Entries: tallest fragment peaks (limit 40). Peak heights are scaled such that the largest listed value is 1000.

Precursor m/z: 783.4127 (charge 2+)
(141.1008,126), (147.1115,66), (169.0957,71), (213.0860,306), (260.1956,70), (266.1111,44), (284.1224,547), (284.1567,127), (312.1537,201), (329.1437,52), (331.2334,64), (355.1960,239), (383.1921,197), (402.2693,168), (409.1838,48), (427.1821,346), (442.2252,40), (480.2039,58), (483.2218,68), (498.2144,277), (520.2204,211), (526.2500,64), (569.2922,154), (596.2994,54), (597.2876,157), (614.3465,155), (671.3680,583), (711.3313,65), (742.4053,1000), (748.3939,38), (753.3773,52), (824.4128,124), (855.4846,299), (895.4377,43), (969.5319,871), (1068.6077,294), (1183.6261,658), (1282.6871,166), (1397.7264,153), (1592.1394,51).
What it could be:
1. APDVDVNIAGPDAALK (0.99)
Mods: none; Molecular formula: C68H112N18O24; Matched intensity: 92%; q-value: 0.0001; Measured neutral mass: 1564.811 Da; Stretches of unproven order: A1-P2, P11-D12
Interpreted peaks: 141.1008 a2; 147.1115 y1; 169.0957 b2; 213.0860 internal PD; 260.1956 y2; 266.1111 b3-H2O; 284.1224 b3; 312.1537 internal PDV; 329.1437 internal DVN; 331.2334 y3; 355.1960 a4; 383.1921 b4; 402.2693 y4; 427.1821 internal PDVD; 442.2252 internal DVNI; 480.2039 b5-H2O; 498.2144 b5; 526.2500 internal PDVDV; 569.2922 a6; 597.2876 b6; 614.3465 y6; 671.3680 y7; 711.3313 b7; 742.4053 y8; 824.4128 b8; 855.4846 y9; 895.4377 b9; 969.5319 y10; 1068.6077 y11; 1183.6261 y12; 1282.6871 y13; 1397.7264 y14

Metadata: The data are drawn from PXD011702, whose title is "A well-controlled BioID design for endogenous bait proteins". Sampled organism(s): Homo sapiens. Sample details: strain: HCT116; material: cells; treatment: doxorubicin and biotin; dose: doxorubicin 1 µM; biotin 50 µM; time: 24 h; medium: McCoy's 5A with dialyzed FBS; extract: streptavidin enrichment of biotinylated proteins. The peptides come from proteins digested with trypsin. The instrument in this experiment was Q Exactive. Fragments with a clear isotope pattern were recalculated as singly charged ions.